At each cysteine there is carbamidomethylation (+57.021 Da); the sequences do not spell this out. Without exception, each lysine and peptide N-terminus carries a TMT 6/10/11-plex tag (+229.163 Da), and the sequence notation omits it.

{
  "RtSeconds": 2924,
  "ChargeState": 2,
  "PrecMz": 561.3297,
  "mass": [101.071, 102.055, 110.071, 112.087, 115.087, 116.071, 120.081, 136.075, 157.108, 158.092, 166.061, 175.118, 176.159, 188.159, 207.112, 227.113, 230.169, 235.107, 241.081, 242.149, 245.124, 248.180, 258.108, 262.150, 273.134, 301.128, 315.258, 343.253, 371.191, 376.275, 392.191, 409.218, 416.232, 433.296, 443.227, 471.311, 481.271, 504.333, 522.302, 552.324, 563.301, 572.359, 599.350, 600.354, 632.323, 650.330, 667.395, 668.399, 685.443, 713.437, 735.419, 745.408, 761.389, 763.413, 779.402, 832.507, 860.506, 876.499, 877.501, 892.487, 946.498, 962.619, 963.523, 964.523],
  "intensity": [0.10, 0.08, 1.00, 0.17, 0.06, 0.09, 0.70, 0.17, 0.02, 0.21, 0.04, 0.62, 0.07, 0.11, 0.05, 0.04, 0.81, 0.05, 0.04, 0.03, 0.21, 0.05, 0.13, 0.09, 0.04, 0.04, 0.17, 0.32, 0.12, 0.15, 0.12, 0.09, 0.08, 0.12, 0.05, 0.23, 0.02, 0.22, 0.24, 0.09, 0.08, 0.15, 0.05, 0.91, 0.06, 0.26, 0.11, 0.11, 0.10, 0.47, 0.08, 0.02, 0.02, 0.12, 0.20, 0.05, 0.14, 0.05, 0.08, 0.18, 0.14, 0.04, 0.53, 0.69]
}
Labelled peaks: 600.354 b3, 230.169 intact tag, 120.081 immonium F, 175.118 y1, 713.437 b4, 343.253 b1, 522.302 y4, 471.311 b2, 158.092 y1-NH3, 245.124 y2-NH3, 779.402 y6, 315.258 a1, 112.087 immonium R-NH3, 572.359 a3, 860.506 b5, 258.108 QE internal, 371.191 QEI internal, 392.191 y3-NH3, 101.071 immonium Q, 685.443 a4, 552.324 parent-H2O++, 262.150 y2, 409.218 y3, 102.055 immonium E, 235.107 FS internal, 832.507 a5, 207.112 FS-CO internal, 761.389 y6-H2O, 157.108 y1-H2O
Best candidate: LQEIFSR, weak, 60% / LQELFSR, weak, 40%

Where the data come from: Organism(s): Homo sapiens. Proteins were cut into peptides with trypsin. Instrument and fragmentation method: Q Exactive, HCD.